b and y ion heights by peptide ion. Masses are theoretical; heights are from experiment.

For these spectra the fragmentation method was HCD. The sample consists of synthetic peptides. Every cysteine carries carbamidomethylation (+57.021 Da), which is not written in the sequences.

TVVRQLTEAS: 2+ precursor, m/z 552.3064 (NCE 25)
106.050 16 y(1)
177.087 49 y(2)
201.123 46 b(2)
300.192 5 b(3)
306.130 12 y(3)
349.221 6 b(6)(2+)
399.745 16 b(7)(2+)
407.177 15 y(4)
456.293 5 b(4)
464.267 95 b(8)(2+)
499.785 66 b(9)(2+)
584.352 4 b(5)
697.436 55 b(6)
798.483 51 b(7)
804.421 9 y(7)
903.489 46 y(8)
927.526 100 b(8)
998.563 19 b(9)

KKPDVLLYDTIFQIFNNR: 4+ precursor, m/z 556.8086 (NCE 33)
129.102 17 b(2)(2+)
175.119 5 y(1)
257.197 6 b(2)
275.640 7 y(4)(2+)
289.162 5 y(2)
396.212 4 y(6)(2+)
397.760 5 b(7)(2+)
403.205 29 y(3)
469.277 4 b(4)
469.746 6 y(7)(2+)
536.805 14 b(9)(2+)
550.273 100 y(4)
568.345 8 b(5)
587.329 25 b(10)(2+)
643.871 18 b(11)(2+)
663.357 81 y(5)
681.429 21 b(6)
717.406 9 b(12)(2+)
781.435 8 b(13)(2+)
791.416 34 y(6)
794.513 12 b(7)
938.484 33 y(7)
957.577 5 b(8)
1072.604 5 b(9)
1173.651 10 b(10)
1286.735 8 b(11)

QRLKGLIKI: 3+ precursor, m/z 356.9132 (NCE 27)
132.102 100 y(1)
260.197 72 y(2)
285.167 28 b(2)
292.187 14 b(5)(2+)
373.281 17 y(3)
405.271 42 b(7)(2+)
469.319 66 b(8)(2+)
526.346 54 b(4)
583.367 23 b(5)
696.452 55 b(6)
809.536 75 b(7)

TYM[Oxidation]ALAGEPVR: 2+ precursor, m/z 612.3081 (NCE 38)
175.119 29 y(1)
265.118 14 b(2)
371.240 57 y(3)
412.154 18 b(3)
483.191 7 b(4)
500.283 5 y(4)
557.304 54 y(5)
628.341 100 y(6)
741.425 54 y(7)
812.462 79 y(8)
959.498 8 y(9)

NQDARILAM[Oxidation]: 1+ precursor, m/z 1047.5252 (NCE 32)
166.053 6 y(1)
237.090 6 y(2)
243.109 12 b(2)
358.136 15 b(3)
429.173 12 b(4)
463.258 6 y(4)
585.274 46 b(5)
690.397 100 y(6)
698.358 12 b(6)
811.442 17 b(7)
882.479 52 b(8)

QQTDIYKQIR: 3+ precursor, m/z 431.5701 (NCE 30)
175.119 31 y(1)
272.682 22 y(4)(2+)
288.203 29 y(2)
354.214 50 y(5)(2+)
410.756 47 y(6)(2+)
416.262 100 y(3)
468.269 35 y(7)(2+)
518.793 60 y(8)(2+)
544.357 86 y(4)
707.420 71 y(5)
820.504 10 y(6)
935.531 5 y(7)

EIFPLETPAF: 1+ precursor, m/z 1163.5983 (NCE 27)
237.123 3 y(2)
243.134 13 b(2)
334.176 56 y(3)
390.202 10 b(3)
435.224 49 y(4)
487.255 35 b(4)
564.266 3 y(5)
600.339 12 b(5)
729.382 29 b(6)
774.403 100 y(7)
830.429 67 b(7)
921.472 33 y(8)
927.482 2 b(8)
998.519 8 b(9)

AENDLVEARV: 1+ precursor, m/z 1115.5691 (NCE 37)
201.087 43 b(2)
274.187 9 y(2)
315.130 18 b(3)
345.224 64 y(3)
430.157 100 b(4)
474.267 13 y(4)
543.241 26 b(5)
573.336 7 y(5)
642.309 7 b(6)
686.420 65 y(6)
771.352 3 b(7)
801.446 3 y(7)
915.489 12 y(8)
998.490 6 b(9)

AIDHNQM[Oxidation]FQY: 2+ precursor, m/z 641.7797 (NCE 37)
182.081 36 y(1)
185.128 12 b(2)
276.132 18 b(5)(2+)
300.155 3 b(3)
310.140 5 y(2)
340.162 21 b(6)(2+)
413.679 15 b(7)(2+)
437.214 23 b(4)
551.257 44 b(5)
679.316 100 b(6)
826.351 55 b(7)
973.420 8 b(8)
1101.478 2 b(9)

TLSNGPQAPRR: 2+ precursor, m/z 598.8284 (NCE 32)
175.119 100 y(1)
215.139 32 b(2)
302.171 12 b(3)
362.714 7 y(6)(2+)
391.225 29 y(7)(2+)
428.273 13 y(3)
448.246 16 y(8)(2+)
491.762 54 y(9)(2+)
499.310 6 y(4)
548.305 13 y(10)(2+)
724.421 7 y(6)
781.443 7 y(7)
895.486 6 y(8)
982.518 19 y(9)